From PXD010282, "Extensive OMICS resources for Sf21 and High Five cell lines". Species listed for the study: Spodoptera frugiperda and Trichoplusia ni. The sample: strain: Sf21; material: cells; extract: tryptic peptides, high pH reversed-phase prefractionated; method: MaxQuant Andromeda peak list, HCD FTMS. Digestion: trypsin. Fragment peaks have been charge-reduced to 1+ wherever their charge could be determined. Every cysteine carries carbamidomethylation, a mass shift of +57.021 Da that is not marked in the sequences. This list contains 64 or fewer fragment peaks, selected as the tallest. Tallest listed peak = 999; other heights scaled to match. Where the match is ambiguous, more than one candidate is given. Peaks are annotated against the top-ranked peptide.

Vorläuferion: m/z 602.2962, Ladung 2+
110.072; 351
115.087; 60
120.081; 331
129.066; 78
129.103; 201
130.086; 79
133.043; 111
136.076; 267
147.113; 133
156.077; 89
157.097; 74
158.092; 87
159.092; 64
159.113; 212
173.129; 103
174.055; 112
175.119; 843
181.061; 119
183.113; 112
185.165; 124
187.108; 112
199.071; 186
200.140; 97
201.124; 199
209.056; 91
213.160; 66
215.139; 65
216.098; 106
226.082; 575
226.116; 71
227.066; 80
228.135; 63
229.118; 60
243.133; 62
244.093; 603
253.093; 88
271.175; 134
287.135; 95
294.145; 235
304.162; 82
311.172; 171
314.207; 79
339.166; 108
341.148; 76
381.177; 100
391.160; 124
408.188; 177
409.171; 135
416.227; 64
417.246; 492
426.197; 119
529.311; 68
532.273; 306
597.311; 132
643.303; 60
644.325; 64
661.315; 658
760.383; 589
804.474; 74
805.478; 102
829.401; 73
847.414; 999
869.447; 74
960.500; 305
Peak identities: 847.414 is y7 | 175.119 is y1 | 661.315 is y5 | 244.093 is b2 | 760.383 is y6 | 226.082 is b2-H2O | 417.246 is y3 | 532.273 is y4 | 960.500 is y8 | 159.113 is internal-SV-CO | 201.124 is internal-LS | 426.197 is b4-H2O | 187.108 is internal-SV | 183.113 is internal-LS-H2O | 339.166 is b3-H2O | 216.098 is a2 | 173.129 is internal-LS-CO | 200.140 is internal-NL-CO | 287.135 is y2-NH3 | 158.092 is y1-NH3 | 304.162 is y2 | 227.066 is b2-NH3 | 829.401 is y7-H2O | 215.139 is internal-LE-CO | 228.135 is internal-NL | 243.133 is internal-LE | 643.303 is y5-H2O | 229.118 is internal-VE
First choice: ENLSVEDLER
Conf.: 99%
Formula: C49H82N14O21; Monoisotopic mass: 1202.5779 Da; Mass error: -0.0 ppm; Bond coverage: 8 of 9; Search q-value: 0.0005; Precursor neutral mass: 1202.578 Da